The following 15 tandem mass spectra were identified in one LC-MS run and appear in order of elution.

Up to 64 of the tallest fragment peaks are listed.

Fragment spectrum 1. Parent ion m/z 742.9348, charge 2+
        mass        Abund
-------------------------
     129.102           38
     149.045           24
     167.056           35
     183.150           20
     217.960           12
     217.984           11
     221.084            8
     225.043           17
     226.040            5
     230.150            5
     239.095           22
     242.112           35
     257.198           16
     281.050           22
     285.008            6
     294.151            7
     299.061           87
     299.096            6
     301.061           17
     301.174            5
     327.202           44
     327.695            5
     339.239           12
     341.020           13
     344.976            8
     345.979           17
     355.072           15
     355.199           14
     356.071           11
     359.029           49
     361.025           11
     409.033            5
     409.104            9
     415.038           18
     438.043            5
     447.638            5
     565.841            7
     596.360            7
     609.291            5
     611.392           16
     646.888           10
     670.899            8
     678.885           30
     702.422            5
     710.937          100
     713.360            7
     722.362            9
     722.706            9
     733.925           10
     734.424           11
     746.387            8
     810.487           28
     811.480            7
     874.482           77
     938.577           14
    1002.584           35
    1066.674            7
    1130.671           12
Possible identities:
1. SGPIKKPVLRDM(ox)K [confident]
Theoretical neutral mass: 1483.8545 Da
Explained intensity: 46%
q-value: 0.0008
Protein match: Protein PRRC2C (Prrc2c, Q3TLH4)
Matched peaks: y2 (294.15), y7 (874.48), y8 (1002.58), y9 (1130.67), y9++ (565.84), y11++ (670.90), b3 (242.11), b4 (355.20), b6 (611.39), b11++ (596.36), y1-H2O (129.10), y2-CH4SO (230.15), y7-CH4SO (810.49), y8-CH4SO (938.58), y9-CH4SO (1066.67), a4 (327.20), prec-CH4SO++ (710.94), prec-H2O++ (733.93), prec-NH3++ (734.42), int(PIK) (339.24)

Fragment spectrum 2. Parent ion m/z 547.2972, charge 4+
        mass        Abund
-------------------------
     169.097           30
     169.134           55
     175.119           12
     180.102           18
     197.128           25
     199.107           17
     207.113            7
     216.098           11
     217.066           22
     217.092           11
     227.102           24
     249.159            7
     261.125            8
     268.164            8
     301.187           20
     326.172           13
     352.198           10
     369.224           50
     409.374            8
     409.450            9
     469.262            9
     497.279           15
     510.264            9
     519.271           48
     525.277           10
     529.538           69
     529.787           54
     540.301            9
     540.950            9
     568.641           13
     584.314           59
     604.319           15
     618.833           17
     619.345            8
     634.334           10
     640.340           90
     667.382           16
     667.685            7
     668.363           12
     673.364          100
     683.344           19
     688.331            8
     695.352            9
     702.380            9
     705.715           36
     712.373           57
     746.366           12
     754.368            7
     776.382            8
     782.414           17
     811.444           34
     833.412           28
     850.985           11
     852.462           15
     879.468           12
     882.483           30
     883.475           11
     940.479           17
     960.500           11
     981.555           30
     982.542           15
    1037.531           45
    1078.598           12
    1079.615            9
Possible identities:
1. APVSQPRVDAKPEVQSQPPR [confident]
Theoretical neutral mass: 2185.1604 Da
Explained intensity: 67%
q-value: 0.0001
Protein match: Ras GTPase-activating protein-binding protein 2 (G3bp2, P97379)
Matched peaks: y1 (175.12), y3 (369.22), y4 (497.28), y5 (584.31), y6 (712.37), y7 (811.44), y8 (940.48), y9 (1037.53), y9++ (519.27), y11++ (618.83), y15++ (852.46), y15+++ (568.64), y17+++ (640.34), y18+++ (673.36), y19+++ (705.72), y19++++ (529.54), b2 (169.10), b3 (268.16), y3-NH3 (352.20), y6-NH3 (695.35), y9-H2O++ (510.26), int(PV-CO) (169.13), int(PV) (197.13), int(PE-CO) (199.11), int(SQ) (216.10), int(PE) (227.10), int(PEV) (326.17), y19++++ M+1 (529.79)

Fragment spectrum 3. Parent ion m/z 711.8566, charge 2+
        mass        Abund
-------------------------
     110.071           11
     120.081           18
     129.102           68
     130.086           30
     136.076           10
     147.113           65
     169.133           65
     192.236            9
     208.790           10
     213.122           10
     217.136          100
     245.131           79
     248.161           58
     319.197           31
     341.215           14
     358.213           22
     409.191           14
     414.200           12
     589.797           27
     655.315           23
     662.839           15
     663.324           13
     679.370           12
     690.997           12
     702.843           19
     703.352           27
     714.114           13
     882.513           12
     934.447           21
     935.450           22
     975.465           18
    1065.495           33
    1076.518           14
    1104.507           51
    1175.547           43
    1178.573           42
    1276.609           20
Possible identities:
1. LMLMSRNEEATK [confident]
Theoretical neutral mass: 1421.7007 Da
Explained intensity: 77%
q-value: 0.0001
Protein match: RNA-binding protein FXR1 (Fxr1, Q61584)
Matched peaks: y1 (147.11), y2 (248.16), y3 (319.20), y8 (934.45), y9 (1065.50), y10 (1178.57), y10++ (589.80), y11++ (655.32), b2 (245.13), b3 (358.21), b8 (975.47), b9 (1104.51), b10 (1175.55), b11 (1276.61), y1-H2O (129.10), y1-NH3 (130.09), a2 (217.14), a9 (1076.52), prec-H2O++ (702.84), prec-NH3++ (703.35), y8 M+1 (935.45)

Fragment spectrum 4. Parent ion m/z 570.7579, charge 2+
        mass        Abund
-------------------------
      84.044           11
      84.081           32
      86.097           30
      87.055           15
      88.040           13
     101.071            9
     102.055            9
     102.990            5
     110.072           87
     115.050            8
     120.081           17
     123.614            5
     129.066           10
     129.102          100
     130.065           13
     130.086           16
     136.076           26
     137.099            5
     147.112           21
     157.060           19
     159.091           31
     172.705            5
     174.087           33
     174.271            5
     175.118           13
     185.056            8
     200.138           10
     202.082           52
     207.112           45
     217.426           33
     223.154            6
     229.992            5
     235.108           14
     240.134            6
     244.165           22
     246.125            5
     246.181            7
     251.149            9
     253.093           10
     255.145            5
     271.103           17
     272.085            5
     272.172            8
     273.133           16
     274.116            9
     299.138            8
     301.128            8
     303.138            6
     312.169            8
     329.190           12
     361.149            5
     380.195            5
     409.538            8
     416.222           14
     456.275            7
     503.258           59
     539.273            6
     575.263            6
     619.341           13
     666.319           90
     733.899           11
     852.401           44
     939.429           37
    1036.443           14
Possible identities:
1. NSSWYSSGPR [confident]
Theoretical neutral mass: 1139.4996 Da
Explained intensity: 42%
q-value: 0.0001
Protein match: Spermatogenesis-associated serine-rich protein 2 (Spats2, Q8K1N4)
Matched peaks: y1 (175.12), y2 (272.17), y3 (329.19), y4 (416.22), y5 (503.26), y6 (666.32), y7 (852.40), y8 (939.43), b2 (202.08), y2-NH3 (255.15), y3-NH3 (312.17), b2-NH3 (185.06), b3-H2O (271.10), b3-NH3 (272.09), a1 (87.06), a2 (174.09), int(SW-CO) (246.13), int(SW) (274.12), int(SSW) (361.15), imm. Y (136.08), imm. W (159.09)

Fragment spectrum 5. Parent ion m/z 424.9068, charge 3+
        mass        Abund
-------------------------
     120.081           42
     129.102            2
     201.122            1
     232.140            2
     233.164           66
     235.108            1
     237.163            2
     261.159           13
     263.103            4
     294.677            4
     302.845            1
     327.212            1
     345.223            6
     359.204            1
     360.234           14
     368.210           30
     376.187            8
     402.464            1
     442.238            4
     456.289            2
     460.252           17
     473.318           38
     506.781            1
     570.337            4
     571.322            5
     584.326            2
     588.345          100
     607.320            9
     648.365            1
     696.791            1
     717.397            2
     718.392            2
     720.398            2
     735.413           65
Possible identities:
1. FIVTDLSGHRK [fairly confident]
Theoretical neutral mass: 1271.6986 Da
Explained intensity: 31%
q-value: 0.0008
Protein match: Roquin-2 (Rc3h2, P0C090)
Matched peaks: y5 (584.33), y9++ (506.78), b2 (261.16), b3 (360.23), y1-H2O (129.10), a2 (233.16), imm. F (120.08)

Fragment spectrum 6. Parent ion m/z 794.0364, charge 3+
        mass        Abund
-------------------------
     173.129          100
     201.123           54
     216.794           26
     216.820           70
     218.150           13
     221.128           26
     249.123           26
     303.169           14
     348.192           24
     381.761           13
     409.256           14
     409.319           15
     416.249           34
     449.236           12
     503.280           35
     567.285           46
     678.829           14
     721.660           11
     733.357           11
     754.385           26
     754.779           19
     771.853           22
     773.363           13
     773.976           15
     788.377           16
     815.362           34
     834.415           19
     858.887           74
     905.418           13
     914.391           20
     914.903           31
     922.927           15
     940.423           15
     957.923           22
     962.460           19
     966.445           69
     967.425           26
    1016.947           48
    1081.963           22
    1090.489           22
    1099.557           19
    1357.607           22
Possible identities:
1. SLFTSQSSGEGEAHQTTESPTAK [confident]
Theoretical neutral mass: 2379.0826 Da
Explained intensity: 65%
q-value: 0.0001
Protein match: Inactive tyrosine-protein kinase PEAK1 (Peak1, Q69Z38)
Matched peaks: y2 (218.15), y4 (416.25), y5 (503.28), y8 (834.42), y9 (962.46), y10 (1099.56), y13++ (678.83), y15++ (771.85), y16++ (815.36), y17++ (858.89), y18++ (922.93), y19++ (966.45), y20++ (1016.95), y21++ (1090.49), b2 (201.12), b3 (348.19), b4 (449.24), b21++ (1081.96), y18-NH3++ (914.39), y19-NH3++ (957.92), b7-H2O (733.36), a2 (173.13), int(FT-CO) (221.13), int(FT) (249.12)

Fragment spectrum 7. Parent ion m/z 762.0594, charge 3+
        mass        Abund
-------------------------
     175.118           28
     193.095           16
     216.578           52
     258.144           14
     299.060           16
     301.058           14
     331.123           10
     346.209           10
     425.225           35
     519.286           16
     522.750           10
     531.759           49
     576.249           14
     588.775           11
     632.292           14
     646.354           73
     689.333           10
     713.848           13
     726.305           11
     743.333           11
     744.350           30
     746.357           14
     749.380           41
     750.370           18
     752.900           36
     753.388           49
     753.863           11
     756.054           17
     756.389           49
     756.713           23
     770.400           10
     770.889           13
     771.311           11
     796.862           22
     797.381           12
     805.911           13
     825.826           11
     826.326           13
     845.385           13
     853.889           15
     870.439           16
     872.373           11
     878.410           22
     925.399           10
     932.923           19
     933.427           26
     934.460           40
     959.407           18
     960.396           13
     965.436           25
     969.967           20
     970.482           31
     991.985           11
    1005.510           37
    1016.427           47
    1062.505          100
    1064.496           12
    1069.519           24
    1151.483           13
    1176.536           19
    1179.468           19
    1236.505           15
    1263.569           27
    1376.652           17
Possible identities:
1. ERAEQESARQLQLAQEAAQK [fairly confident]
Theoretical neutral mass: 2283.1567 Da
Explained intensity: 19%
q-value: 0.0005
Protein match: Plectin (Plec, Q9QXS1)
Matched peaks: y3 (346.21), b6 (743.33), b12++ (713.85), b13++ (770.40), b14++ (805.91), b16++ (934.46), b17++ (969.97), b18++ (1005.51), b19++ (1069.52), y2-NH3 (258.14), b6-NH3 (726.31), prec-H2O+++ (756.05), prec-NH3+++ (756.39)

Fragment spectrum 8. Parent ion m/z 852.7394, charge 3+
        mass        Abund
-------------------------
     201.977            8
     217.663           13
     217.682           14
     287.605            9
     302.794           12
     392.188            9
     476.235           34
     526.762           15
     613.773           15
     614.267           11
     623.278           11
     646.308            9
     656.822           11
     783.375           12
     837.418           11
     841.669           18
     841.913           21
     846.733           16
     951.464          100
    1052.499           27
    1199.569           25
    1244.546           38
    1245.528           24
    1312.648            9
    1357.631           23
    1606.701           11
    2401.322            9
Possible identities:
1. NSSPRSPTNSSEIFTPAHEENVR [fairly confident]
Theoretical neutral mass: 2555.2001 Da
Explained intensity: 67%
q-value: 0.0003
Protein match: Mapk-regulated corepressor-interacting protein 1 (Mcrip1, Q3UGS4)
Matched peaks: y5 (646.31), y6 (783.38), y6++ (392.19), y8 (951.46), y8++ (476.24), y9 (1052.50), y9++ (526.76), y10 (1199.57), y11 (1312.65), b12 (1244.55), b13 (1357.63), b12-H2O++ (613.77), b12-NH3++ (614.27), prec-H2O+++ (846.73)

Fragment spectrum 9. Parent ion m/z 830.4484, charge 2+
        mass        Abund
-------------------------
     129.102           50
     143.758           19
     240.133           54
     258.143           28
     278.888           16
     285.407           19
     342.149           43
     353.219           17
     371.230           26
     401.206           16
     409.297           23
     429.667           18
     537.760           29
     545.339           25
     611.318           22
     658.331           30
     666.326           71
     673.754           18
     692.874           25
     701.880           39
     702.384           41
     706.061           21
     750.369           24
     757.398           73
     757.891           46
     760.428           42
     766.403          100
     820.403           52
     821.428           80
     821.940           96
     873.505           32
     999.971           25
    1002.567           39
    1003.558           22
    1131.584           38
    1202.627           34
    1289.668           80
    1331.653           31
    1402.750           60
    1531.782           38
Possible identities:
1. KELSAEELSQRLEK [confident]
Theoretical neutral mass: 1658.8839 Da
Explained intensity: 70%
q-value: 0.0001
Protein match: Eukaryotic translation initiation factor 4 gamma 3 (Eif4g3, Q80XI3)
Matched peaks: y4 (545.34), y6 (760.43), y7 (873.51), y8 (1002.57), y9 (1131.58), y10 (1202.63), y11 (1289.67), y12 (1402.75), y12++ (701.88), y13 (1531.78), y13++ (766.40), b2 (258.14), b3 (371.23), b6 (658.33), b12++ (692.87), b13++ (757.40), y1-H2O (129.10), y13-NH3++ (757.89), b2-H2O (240.13), b3-H2O (353.22), prec-H2O++ (821.43), prec-NH3++ (821.94), y12++ M+1 (702.38)

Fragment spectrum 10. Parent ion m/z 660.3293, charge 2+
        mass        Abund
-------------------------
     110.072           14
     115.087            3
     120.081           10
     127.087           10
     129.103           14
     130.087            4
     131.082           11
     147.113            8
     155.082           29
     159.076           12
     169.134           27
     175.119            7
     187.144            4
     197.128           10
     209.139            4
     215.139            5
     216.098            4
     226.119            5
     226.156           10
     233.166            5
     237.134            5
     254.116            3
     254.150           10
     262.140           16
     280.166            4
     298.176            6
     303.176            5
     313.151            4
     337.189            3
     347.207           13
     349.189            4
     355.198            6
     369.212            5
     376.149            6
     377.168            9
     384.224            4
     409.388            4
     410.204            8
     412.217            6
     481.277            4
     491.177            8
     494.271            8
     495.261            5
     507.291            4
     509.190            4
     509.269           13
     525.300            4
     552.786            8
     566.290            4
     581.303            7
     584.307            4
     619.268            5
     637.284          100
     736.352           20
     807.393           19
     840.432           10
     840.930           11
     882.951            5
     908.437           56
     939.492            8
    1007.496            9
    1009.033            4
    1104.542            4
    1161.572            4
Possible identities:
1. SAGPVTAVPYDDK [confident]
Theoretical neutral mass: 1318.6405 Da
Explained intensity: 72%
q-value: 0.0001
Protein match: Tudor domain-containing protein 3 (Tdrd3, Q91W18)
Matched peaks: y1 (147.11), y2 (262.14), y3 (377.17), y5 (637.28), y6 (736.35), y7 (807.39), y8 (908.44), y9 (1007.50), y10 (1104.54), y10++ (552.79), y11 (1161.57), y11++ (581.30), b2 (159.08), b3 (216.10), b4 (313.15), b5 (412.22), b7 (584.31), y1-H2O (129.10), y1-NH3 (130.09), y5-H2O (619.27), b6-H2O (495.26), b7-H2O (566.29), a2 (131.08), a5 (384.22), int(GP-CO) (127.09), int(GP) (155.08), int(PV-CO) (169.13), int(PV) (197.13), int(AGP) (226.12), int(GPV) (254.15), int(PVT-H2O) (280.17), int(PVT) (298.18), int(GPVT) (355.20), int(PVTA) (369.21), int(PYD) (376.15), int(PYDD) (491.18)

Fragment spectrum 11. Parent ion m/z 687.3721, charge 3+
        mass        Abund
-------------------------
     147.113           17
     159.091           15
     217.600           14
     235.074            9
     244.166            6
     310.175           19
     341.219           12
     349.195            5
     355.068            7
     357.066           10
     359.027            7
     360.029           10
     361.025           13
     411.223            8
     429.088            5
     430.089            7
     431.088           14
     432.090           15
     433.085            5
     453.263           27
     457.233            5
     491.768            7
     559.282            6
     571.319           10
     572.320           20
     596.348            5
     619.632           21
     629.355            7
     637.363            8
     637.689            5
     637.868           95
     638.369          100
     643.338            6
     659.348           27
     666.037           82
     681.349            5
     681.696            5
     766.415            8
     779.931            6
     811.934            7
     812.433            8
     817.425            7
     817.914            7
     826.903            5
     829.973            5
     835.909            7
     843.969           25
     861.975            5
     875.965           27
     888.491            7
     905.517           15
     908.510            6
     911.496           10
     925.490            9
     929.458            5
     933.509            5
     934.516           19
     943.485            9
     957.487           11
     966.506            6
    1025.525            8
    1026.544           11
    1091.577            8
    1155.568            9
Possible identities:
1. VNGRPLEM(ox)IEPRTLQYK [confident]
Theoretical neutral mass: 2059.0884 Da
Explained intensity: 31%
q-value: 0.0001
Protein match: Small ribosomal subunit protein uS9 (Rps16, P14131)
Matched peaks: y1 (147.11), y2 (310.18), y7 (905.52), y7++ (453.26), y13++ (817.43), b7 (766.42), b8++ (457.23), b9 (1026.54), b10 (1155.57), b14++ (811.93), b15++ (875.97), b16++ (957.49), y7-NH3 (888.49), b10-CH4SO (1091.58), prec-CH4SO+++ (666.04), prec-NH3+++ (681.70), b14++ M+1 (812.43)

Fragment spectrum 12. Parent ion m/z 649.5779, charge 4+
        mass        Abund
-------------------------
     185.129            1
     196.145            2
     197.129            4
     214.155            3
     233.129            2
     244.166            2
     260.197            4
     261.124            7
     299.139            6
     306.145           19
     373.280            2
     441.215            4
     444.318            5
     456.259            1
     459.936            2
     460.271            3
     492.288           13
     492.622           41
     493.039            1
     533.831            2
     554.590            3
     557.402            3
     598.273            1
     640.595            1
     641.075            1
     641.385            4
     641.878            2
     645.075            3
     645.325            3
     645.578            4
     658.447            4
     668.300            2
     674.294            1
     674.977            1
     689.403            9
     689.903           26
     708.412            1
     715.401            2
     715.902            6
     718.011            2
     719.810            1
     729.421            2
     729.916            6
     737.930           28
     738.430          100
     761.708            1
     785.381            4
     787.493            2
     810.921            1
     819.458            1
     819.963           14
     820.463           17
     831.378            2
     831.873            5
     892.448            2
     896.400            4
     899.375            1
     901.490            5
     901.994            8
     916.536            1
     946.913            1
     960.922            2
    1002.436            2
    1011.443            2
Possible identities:
1. QLALEEQHEREGSGDEETLALLK [fairly confident]
Theoretical neutral mass: 2594.2824 Da
Explained intensity: 13%
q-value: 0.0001
Protein match: HECT domain E3 ubiquitin protein ligase 4 (Hectd4, E9Q2E4)
Matched peaks: y2 (260.20), y3 (373.28), y4 (444.32), y5 (557.40), y6 (658.45), y7 (787.49), y8 (916.54), y16++ (892.45), y20+++ (761.71), y21+++ (785.38), b15-H2O++ (831.38), b15-NH3++ (831.87), b16-NH3++ (896.40), b17-NH3++ (960.92), b18-NH3++ (1011.44), a2 (214.16), prec-H2O++++ (645.08), prec-NH3++++ (645.33), prec-NH3++++ M+1 (645.58)

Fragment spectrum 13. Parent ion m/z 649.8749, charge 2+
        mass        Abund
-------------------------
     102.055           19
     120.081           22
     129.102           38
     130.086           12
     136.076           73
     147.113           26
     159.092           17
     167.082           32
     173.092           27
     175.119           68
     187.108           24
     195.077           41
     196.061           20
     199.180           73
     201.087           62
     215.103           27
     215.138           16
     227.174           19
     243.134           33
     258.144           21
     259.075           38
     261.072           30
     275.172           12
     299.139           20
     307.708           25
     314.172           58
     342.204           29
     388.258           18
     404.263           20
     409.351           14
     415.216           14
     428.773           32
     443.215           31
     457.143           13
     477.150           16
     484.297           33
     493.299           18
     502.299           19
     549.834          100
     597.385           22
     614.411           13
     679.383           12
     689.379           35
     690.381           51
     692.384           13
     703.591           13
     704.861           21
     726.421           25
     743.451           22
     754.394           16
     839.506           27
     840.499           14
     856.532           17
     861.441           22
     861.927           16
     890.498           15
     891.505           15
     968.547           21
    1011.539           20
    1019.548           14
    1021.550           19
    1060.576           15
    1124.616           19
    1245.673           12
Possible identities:
1. AELELELGRIR [confident]
Theoretical neutral mass: 1297.7354 Da
Explained intensity: 40%
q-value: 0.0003
Protein match: Plectin (Plec, Q9QXS1)
Matched peaks: y1 (175.12), y5 (614.41), y5++ (307.71), y6 (743.45), y7 (856.53), y7++ (428.77), y8++ (493.30), y9++ (549.83), b2 (201.09), b3 (314.17), b4 (443.22), b9 (1011.54), b10 (1124.62), y4-NH3 (484.30), y5-NH3 (597.39), y6-NH3 (726.42), y7-NH3 (839.51), y8-NH3 (968.55), a2 (173.09), a4 (415.22), imm. E (102.06)

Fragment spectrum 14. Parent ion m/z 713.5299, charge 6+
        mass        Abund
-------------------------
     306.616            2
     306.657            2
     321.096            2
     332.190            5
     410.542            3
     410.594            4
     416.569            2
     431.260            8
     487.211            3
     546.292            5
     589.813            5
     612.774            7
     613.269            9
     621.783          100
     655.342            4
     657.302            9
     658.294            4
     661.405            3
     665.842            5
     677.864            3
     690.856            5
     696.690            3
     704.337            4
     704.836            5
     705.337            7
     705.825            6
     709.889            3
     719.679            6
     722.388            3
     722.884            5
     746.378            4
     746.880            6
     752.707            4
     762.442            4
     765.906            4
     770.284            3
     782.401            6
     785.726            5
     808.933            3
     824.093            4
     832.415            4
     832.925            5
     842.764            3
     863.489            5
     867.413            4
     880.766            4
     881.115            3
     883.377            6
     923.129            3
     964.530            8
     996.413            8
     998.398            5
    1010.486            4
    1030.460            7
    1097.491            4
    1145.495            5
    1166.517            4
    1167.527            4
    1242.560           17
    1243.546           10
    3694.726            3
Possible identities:
1. TFRTERPVNSAALSPNYDHVVLGGGQEAMDVTTTSTRIGK [fairly confident]
Theoretical neutral mass: 4275.1342 Da
Explained intensity: 23%
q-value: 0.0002
Protein match: Eukaryotic translation initiation factor 3 subunit I (Eif3i, Q9QZD9)
Matched peaks: y6 (661.41), y7 (762.44), y8 (863.49), y9 (964.53), y11++ (589.81), y12++ (655.34), y13++ (690.86), b12++ (665.84), b13++ (722.39), b14++ (765.91), b18++ (1010.49), b19+++ (719.68), b20+++ (752.71), b21+++ (785.73), b26+++ (923.13), y14-H2O++ (746.38), y14-NH3++ (746.88), y17-H2O++ (867.41), b13++ M+1 (722.88)

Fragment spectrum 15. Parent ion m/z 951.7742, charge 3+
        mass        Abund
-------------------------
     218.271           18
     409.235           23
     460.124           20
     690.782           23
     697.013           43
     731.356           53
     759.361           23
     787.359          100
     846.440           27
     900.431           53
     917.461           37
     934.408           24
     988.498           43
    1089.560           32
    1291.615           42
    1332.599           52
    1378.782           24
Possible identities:
1. RTDEDAVLM(ox)DGLTESDTASVNENGLGK [fairly confident]
Theoretical neutral mass: 2852.2982 Da
Explained intensity: 68%
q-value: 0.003
Protein match: Isoform A of RNA-binding protein FXR1 (Fxr1, Q61584-2)
Matched peaks: y7 (731.36), y9 (917.46), y10 (988.50), y11 (1089.56), y13 (1291.62), b7 (787.36), b8 (900.43), b12 (1332.60), a7 (759.36)

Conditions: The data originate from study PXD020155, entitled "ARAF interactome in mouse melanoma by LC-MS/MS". In terms of species, the sample is from Mus musculus. The sample: strain: NRAS-mutated mouse melanoma cells; material: cultured melanoma cells; medium: HAM F-12 with 10% fetal bovine serum; extract: anti-ARAF immunoprecipitation, on-bead tryptic digest. Peptides were generated by digestion with trypsin. Spectra were recorded on Q Exactive HF-X using HCD fragmentation.